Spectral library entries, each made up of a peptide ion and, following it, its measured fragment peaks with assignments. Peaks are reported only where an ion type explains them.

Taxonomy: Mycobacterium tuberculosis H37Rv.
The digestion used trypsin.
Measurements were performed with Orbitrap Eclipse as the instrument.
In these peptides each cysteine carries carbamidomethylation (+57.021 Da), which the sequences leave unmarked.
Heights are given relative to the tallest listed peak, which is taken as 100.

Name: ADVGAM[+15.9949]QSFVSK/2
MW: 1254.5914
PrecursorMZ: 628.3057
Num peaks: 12
120.081 35 imm F
187.071 27 b2
234.145 49 y2
535.273 21 y10++
549.306 22 y5-H2O
567.315 29 y5
695.373 28 y6
778.411 20 y7-CH4SO
842.410 43 y7
906.469 55 y9-CH4SO
913.447 24 y8
970.469 100 y9
Posterior probability: 98%